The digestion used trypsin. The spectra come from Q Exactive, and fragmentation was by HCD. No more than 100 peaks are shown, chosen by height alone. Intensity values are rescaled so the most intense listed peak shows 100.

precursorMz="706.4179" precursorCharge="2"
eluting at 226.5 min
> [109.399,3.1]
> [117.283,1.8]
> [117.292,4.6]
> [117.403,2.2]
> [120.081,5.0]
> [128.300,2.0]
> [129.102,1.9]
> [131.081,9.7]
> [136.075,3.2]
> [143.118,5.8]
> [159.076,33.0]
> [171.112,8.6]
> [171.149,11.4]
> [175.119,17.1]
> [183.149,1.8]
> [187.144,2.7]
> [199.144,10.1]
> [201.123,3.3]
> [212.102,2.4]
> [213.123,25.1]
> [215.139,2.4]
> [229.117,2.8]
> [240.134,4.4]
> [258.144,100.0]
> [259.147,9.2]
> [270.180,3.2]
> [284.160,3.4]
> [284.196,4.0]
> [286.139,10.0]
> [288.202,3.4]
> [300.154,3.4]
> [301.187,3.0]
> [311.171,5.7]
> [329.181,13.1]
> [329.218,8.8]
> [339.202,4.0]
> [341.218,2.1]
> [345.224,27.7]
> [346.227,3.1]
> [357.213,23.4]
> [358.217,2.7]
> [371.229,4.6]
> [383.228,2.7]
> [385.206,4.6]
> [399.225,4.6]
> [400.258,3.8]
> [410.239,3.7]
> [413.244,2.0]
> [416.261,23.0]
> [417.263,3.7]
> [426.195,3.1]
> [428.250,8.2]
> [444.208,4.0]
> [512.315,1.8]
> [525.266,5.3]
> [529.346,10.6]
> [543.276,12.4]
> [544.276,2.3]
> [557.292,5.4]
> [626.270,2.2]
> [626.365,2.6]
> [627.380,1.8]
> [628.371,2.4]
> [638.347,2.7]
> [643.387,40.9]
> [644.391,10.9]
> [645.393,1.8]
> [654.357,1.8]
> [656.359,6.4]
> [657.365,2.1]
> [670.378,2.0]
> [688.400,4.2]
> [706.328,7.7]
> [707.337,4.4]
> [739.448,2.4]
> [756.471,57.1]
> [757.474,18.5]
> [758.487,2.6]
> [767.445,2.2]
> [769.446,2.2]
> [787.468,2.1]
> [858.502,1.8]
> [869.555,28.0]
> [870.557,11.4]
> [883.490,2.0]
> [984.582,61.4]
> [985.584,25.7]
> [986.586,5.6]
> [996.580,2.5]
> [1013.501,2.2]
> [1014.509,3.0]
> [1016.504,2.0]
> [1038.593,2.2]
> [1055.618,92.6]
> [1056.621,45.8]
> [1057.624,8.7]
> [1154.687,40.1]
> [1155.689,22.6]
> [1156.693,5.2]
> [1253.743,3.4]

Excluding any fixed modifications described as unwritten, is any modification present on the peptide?
Negative.

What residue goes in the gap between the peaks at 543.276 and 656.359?
Gap of 113.083 observed, consistent with residue mass 113.084 for leucine or isoleucine (L/I).

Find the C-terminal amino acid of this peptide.
Arginine (R).

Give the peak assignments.
175.12,y1 +R
288.20,y2 +I
345.22,y3 +G
416.26,y4 +A
529.35,y5 +I
643.39,y6 +N
756.47,y7 +L
869.56,y8 +I
984.58,y9 +D
1055.62,y10 +A
1154.69,y11 +V
627.38,y12^2+ +V
159.08,b2 +SA
258.14,b3 +V
357.21,b4 +V
428.25,b5 +A
543.28,b6 +D
656.36,b7 +I
769.45,b8 +L
883.49,b9 +N
996.58,b10 +I
512.32,y5-NH3
626.37,y6-NH3
739.45,y7-NH3
1038.59,y10-NH3
240.13,b3-H2O
339.20,b4-H2O
410.24,b5-H2O
525.27,b6-H2O
638.35,b7-H2O
131.08,a2
329.22,a4
400.26,a5
143.12,int AV-CO
171.11,int AV
171.15,int VV-CO
199.14,int VV
201.12,int DI-CO
229.12,int DI
270.18,int AVV
286.14,int VAD
300.15,int ADI
341.22,int ILN
385.21,int VVAD
399.23,int VADI
259.15,b3 isotope
346.23,y3 isotope
358.22,b4 isotope
417.26,y4 isotope
544.28,b6 isotope
644.39,y6 isotope
645.39,y6 2nd isotope
657.37,b7 isotope
757.47,y7 isotope
870.56,y8 isotope
985.58,y9 isotope
986.59,y9 2nd isotope
1056.62,y10 isotope
1057.62,y10 2nd isotope
1155.69,y11 isotope
1156.69,y11 2nd isotope

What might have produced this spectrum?
SAVVADILNIAGIR
Est. probability: 99%

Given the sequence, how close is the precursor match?
m/z calculated: 706.4170. Resulting error: +1.3 ppm.